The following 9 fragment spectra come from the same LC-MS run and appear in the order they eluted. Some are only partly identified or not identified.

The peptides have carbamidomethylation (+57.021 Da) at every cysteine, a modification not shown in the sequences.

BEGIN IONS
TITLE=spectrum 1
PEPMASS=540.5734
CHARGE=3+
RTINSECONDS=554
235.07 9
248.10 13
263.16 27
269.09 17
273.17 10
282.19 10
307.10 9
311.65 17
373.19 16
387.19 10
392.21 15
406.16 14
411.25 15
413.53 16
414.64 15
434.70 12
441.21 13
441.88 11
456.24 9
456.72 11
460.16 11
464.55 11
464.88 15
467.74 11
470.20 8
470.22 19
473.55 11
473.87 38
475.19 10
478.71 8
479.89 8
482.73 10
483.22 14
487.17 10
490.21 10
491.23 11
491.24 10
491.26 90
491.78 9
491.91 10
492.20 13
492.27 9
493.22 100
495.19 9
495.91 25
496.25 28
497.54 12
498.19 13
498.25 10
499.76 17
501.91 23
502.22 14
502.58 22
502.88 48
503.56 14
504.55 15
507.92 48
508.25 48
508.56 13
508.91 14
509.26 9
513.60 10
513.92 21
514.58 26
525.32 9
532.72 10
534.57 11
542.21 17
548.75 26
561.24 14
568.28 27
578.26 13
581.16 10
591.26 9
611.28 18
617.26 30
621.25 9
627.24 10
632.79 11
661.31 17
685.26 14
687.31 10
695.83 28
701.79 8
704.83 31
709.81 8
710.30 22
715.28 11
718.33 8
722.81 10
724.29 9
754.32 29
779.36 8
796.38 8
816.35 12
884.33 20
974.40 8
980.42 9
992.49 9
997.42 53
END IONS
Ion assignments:
525.32	y4
263.16	y4^2
548.75	y9^2
617.26	y10^2
710.30	y12^2
473.87	y12^3
502.88	y13^3
387.19	b4
611.28	b6
411.25	y3-17
456.24	y8-98^2
499.76	y9-98^2
568.28	y10-98^2
632.79	y11-98^2
661.31	y12-98^2
701.79	y12-17^2
704.83	y13-98^2
997.42	b10-98
507.92	precursor-98^3
534.57	precursor-18^3
Best match: LSGEHSESST[Phospho]PRPR
Confidence: 0.50
Other candidates: LSGEHSES[Phospho]STPRPR (confidence 0.25); LSGEHSESS[Phospho]TPRPR (confidence 0.20)
These differ only in where the modification sits.

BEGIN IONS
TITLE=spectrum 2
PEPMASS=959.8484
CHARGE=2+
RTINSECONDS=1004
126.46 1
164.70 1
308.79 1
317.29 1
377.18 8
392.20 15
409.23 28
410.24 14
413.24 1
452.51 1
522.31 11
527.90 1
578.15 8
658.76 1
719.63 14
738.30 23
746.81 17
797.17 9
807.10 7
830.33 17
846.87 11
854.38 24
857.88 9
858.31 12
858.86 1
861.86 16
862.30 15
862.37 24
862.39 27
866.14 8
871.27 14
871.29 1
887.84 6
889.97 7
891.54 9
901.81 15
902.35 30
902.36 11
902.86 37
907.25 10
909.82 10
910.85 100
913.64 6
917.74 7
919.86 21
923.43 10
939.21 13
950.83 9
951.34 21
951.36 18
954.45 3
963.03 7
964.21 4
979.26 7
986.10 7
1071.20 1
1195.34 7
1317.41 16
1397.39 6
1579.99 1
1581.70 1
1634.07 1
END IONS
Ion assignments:
409.23	y3
522.31	y4
746.81	y13^2
887.84	y15^2
979.26	b9
1195.34	b11
1397.39	b13
392.20	y3-17
923.43	y8-17
738.30	y13-17^2
910.85	precursor-98^2
950.83	precursor-18^2
951.34	precursor-17^2
Best match: GSS[Phospho]DGRGS[Phospho]DSESDLPHR
Confidence: 0.50
Other candidates: GS[Phospho]SDGRGS[Phospho]DSESDLPHR (confidence 0.30)
These differ only in where the modification sits.

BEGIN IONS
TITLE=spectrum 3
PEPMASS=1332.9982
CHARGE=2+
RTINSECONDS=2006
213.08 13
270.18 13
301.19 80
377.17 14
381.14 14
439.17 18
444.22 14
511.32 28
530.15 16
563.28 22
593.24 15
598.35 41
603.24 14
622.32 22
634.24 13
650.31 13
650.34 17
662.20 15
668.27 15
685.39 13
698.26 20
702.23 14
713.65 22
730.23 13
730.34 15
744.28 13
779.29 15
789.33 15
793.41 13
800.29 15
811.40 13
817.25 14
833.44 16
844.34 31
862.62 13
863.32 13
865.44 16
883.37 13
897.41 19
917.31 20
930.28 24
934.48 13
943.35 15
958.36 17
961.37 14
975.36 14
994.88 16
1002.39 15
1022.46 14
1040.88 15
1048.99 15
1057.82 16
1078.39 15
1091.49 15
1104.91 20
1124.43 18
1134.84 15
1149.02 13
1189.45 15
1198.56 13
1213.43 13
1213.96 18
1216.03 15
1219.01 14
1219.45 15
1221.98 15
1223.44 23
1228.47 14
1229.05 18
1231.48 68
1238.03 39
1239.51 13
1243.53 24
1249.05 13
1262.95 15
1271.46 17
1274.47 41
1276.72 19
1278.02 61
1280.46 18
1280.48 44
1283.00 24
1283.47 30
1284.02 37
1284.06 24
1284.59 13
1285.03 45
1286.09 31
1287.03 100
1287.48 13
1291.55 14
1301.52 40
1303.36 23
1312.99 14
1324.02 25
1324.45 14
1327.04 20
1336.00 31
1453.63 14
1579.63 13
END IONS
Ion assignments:
301.19	y3
511.32	y5
598.35	y6
685.39	y7
1291.55	y11
1002.39	b9
917.31	b15^2
1231.48	b21^2
1284.02	precursor-98^2
1324.02	precursor-18^2
Best match: LDSSEMDHSENEDY[Phospho]TM[Oxidation]SSPLPGK
Confidence: 0.35
Other candidates: LDSSEMDHS[Phospho]ENEDYTM[Oxidation]SSPLPGK (confidence 0.25); LDSSEMDHSENEDYT[Phospho]M[Oxidation]SSPLPGK (confidence 0.15); LDS[Phospho]SEMDHSENEDYTM[Oxidation]SSPLPGK (confidence 0.05)
These differ only in where the modification sits.

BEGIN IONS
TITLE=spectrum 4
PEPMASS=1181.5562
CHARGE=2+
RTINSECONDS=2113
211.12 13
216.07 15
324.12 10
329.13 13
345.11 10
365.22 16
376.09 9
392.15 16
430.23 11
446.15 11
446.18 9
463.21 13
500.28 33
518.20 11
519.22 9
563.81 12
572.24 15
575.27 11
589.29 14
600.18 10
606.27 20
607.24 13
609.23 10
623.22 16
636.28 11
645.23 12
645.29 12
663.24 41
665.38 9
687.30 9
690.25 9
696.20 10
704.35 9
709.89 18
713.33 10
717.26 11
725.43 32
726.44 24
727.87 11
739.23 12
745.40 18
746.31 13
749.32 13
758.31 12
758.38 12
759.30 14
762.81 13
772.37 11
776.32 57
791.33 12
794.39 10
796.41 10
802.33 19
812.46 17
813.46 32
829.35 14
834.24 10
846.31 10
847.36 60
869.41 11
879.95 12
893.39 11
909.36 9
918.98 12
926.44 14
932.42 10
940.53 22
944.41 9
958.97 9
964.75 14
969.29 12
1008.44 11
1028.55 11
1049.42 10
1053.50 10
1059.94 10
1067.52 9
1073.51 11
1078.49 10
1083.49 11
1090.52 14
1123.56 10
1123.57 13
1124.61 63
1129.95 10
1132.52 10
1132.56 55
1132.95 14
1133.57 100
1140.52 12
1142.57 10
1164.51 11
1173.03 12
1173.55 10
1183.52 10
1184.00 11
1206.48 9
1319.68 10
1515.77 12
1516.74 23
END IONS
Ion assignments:
500.28	y4
725.43	y6
812.46	y7
940.53	y8
1124.61	y10
1515.77	y13
758.38	y13^2
958.97	y17^2
446.18	b4
663.24	b6
776.32	b7
847.36	b8
944.41	b9
645.23	b6-18
758.31	b7-18
759.30	b7-17
829.35	b8-18
1140.52	b11-98
1132.56	precursor-98^2
1173.03	precursor-17^2
Best match: TQESCGIAPLT[Phospho]PSQSPKPEVR
Confidence: 0.99

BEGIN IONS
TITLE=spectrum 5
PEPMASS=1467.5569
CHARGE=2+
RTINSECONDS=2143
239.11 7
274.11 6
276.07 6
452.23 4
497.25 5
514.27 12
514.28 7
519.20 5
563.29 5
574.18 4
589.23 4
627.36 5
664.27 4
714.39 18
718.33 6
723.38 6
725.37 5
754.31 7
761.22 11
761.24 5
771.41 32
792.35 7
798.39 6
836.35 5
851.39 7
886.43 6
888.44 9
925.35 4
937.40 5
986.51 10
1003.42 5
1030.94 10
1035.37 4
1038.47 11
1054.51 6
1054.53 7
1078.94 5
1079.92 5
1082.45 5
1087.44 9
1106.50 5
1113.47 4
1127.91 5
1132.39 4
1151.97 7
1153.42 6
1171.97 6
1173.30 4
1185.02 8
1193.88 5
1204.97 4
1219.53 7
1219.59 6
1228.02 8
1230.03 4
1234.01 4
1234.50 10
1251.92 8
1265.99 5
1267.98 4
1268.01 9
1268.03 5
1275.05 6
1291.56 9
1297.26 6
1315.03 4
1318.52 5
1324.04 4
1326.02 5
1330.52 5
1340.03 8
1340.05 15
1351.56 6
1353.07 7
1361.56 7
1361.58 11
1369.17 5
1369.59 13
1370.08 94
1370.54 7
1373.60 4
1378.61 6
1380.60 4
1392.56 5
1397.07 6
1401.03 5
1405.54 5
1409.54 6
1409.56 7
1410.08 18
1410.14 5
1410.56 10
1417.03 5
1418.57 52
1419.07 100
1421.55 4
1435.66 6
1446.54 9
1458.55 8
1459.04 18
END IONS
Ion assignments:
514.27	y4
627.36	y5
714.39	y6
771.41	y7
886.43	y8
1087.44	y18^2
1151.97	y19^2
761.22	b5
497.25	y4-17
1054.53	y10-98
1435.66	y13-98
718.33	y13-98^2
1038.47	y18-98^2
1078.94	y18-17^2
1268.03	y21-98^2
1418.57	precursor-98^2
1458.55	precursor-18^2
1459.04	precursor-17^2
519.20	internal-HHED
1419.07	precursor-98^2 M+1
Best match: WDS[Phospho]YENFNQHHEDS[Phospho]VDGSLTHTR
Confidence: 0.50
Other candidates: WDSY[Phospho]ENFNQHHEDS[Phospho]VDGSLTHTR (confidence 0.35)
These differ only in where the modification sits.

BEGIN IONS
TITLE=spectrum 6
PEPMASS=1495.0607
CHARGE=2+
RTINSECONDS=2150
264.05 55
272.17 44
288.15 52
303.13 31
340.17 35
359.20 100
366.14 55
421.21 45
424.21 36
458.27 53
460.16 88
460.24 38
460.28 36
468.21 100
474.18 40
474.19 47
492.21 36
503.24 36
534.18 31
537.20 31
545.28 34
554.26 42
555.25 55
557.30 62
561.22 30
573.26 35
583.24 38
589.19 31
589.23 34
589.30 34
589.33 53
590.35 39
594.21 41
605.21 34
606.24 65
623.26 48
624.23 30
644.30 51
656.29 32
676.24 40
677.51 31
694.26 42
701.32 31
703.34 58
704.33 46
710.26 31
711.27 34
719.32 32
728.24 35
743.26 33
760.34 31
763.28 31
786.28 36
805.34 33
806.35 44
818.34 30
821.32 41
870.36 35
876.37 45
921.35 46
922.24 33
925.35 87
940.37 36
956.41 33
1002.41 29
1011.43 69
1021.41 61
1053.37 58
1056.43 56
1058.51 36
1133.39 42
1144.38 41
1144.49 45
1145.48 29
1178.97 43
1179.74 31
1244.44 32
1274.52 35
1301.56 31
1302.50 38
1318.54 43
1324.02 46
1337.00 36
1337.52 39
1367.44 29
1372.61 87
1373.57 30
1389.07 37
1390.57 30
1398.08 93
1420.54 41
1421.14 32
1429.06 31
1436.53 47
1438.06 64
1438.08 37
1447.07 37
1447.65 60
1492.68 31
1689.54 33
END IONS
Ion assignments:
272.17	y2
359.20	y3
458.27	y4
1367.44	y11
288.15	b3
503.24	b5
806.35	b8
1056.43	b10
1301.56	b13
1372.61	b14
1053.37	y9-98
1302.50	y24-98^2
573.26	b6-17
876.37	b9-17
Best match: SISQSSTDSYSSAASYTDS[Phospho]S[Phospho]DDEVSPR
Confidence: 0.50
Other candidates: SISQSSTDSYSSAASYTDSS[Phospho]DDEVS[Phospho]PR (confidence 0.10); SISQSSTDSYSSAASYT[Phospho]DSS[Phospho]DDEVSPR (confidence 0.10); SISQSSTDSYSSAASYTDS[Phospho]SDDEVS[Phospho]PR (confidence 0.05)
These differ only in where the modification sits.

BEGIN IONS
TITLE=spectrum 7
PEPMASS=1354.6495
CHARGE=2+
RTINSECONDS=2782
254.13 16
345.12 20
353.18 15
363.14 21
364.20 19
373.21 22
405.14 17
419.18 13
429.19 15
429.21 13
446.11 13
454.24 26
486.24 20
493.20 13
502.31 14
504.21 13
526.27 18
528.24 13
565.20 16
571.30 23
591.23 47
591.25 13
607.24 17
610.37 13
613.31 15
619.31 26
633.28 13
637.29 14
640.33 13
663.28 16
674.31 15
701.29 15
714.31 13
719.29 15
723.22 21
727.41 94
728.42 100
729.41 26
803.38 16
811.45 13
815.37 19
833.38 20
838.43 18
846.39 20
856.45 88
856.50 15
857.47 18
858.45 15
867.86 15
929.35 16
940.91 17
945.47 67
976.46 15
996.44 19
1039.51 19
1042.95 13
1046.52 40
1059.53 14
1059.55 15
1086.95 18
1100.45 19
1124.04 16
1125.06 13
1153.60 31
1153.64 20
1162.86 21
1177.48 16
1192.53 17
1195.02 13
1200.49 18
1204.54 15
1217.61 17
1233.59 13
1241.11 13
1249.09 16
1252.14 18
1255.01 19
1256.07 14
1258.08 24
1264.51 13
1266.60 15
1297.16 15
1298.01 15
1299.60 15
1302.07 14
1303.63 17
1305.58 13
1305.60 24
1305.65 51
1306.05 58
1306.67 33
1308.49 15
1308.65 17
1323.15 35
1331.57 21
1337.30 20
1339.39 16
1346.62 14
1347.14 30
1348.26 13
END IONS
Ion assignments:
373.21	y3
727.41	y6
856.45	y7
1153.64	y10
803.38	y14^2
1059.53	y19^2
1124.04	y20^2
363.14	b3
591.25	b5
719.29	b6
945.47	b8
1046.52	b9
838.43	y7-18
345.12	b3-18
701.29	b6-18
815.37	b7-17
1305.65	precursor-98^2
Best match: NM[Oxidation]TVEQLLTGSPTS[Phospho]PTVEPEKPTR
Confidence: 0.35
Other candidates: NM[Oxidation]TVEQLLTGSPTSPT[Phospho]VEPEKPTR (confidence 0.35); NM[Oxidation]TVEQLLTGS[Phospho]PTSPTVEPEKPTR (confidence 0.10); NM[Oxidation]TVEQLLTGSPT[Phospho]SPTVEPEKPTR (confidence 0.05)
These differ only in where the modification sits.

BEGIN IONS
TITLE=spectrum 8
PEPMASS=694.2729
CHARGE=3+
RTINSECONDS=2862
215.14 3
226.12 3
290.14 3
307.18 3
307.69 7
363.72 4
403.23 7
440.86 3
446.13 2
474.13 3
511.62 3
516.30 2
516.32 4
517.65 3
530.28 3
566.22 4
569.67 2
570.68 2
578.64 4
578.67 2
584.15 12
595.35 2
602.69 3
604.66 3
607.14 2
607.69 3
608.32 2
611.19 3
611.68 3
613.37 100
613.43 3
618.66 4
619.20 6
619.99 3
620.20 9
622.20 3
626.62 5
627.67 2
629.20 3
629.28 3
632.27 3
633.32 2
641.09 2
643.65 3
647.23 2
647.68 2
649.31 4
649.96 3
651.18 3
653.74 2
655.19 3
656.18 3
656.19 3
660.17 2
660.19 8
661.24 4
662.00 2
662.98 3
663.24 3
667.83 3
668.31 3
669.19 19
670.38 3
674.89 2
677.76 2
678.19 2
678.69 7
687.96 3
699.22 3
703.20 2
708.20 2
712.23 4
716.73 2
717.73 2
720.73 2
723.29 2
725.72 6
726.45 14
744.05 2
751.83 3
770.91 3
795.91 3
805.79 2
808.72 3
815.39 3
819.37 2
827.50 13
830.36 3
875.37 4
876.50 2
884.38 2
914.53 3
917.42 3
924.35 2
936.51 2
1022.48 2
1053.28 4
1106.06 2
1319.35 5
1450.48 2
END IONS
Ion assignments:
290.14	y2
403.23	y3
516.32	y4
613.37	y5
307.18	y5^2
726.45	y6
363.72	y6^2
827.50	y7
914.53	y8
584.15	b9^2
627.67	b10^2
678.19	b11^2
595.35	y5-18
884.38	y15-98^2
924.35	y15-18^2
618.66	b10-18^2
629.20	b11-98^2
669.19	b11-18^2
1450.48	b12-18
725.72	b12-18^2
215.14	internal-TL
Best match: SQS[Phospho]SHS[Phospho]YDDSTLPLIDR
Confidence: 0.25
Other candidates: SQSS[Phospho]HS[Phospho]YDDSTLPLIDR (confidence 0.15); SQS[Phospho]SHSY[Phospho]DDSTLPLIDR (confidence 0.10); SQS[Phospho]S[Phospho]HSYDDSTLPLIDR (confidence 0.10)
These differ only in where the modification sits.

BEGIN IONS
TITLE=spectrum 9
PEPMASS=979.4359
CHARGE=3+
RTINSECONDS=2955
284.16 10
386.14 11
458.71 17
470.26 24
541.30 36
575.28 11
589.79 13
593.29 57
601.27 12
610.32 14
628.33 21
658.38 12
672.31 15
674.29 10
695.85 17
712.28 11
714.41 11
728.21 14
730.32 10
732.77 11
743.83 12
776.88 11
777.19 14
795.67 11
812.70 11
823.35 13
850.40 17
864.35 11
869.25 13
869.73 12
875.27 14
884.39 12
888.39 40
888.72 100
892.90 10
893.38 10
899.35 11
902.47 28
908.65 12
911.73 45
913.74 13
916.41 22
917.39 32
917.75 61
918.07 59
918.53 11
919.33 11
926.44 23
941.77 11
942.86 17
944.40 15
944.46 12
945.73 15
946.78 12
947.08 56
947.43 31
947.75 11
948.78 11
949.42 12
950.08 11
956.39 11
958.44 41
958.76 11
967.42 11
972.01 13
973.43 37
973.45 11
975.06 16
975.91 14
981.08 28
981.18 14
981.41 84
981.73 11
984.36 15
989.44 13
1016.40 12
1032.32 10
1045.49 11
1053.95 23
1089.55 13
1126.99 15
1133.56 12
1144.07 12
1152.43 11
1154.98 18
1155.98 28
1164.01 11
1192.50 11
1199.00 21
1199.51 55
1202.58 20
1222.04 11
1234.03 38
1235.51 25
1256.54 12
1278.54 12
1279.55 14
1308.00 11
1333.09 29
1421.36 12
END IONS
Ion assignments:
593.29	y5
589.79	y10^2
776.88	y14^2
1154.98	y22^2
1234.03	y24^2
888.39	y26^3
470.26	b5
541.30	b6
628.33	b7
1278.54	b26^2
575.28	y5-18
610.32	b7-18
946.78	precursor-98^3
973.43	precursor-18^3
888.72	y26^3 M+1
Best match: VSSPVASGM[Oxidation]SS[Phospho]PSGGSTVSFSHTLPDFSK
Confidence: 0.25
Other candidates: VSSPVASGM[Oxidation]SSPS[Phospho]GGSTVSFSHTLPDFSK (confidence 0.20); VSSPVASGM[Oxidation]SSPSGGSTVS[Phospho]FSHTLPDFSK (confidence 0.15); VSSPVASGM[Oxidation]S[Phospho]SPSGGSTVSFSHTLPDFSK (confidence 0.10)
These differ only in where the modification sits.

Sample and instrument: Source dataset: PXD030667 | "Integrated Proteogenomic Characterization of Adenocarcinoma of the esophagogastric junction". Sample from Homo sapiens. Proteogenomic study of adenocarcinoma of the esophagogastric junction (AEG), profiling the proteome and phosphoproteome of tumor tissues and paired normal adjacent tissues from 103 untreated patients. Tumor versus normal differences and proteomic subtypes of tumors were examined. Enzyme used for proteolysis: trypsin. Instrument = autoflex.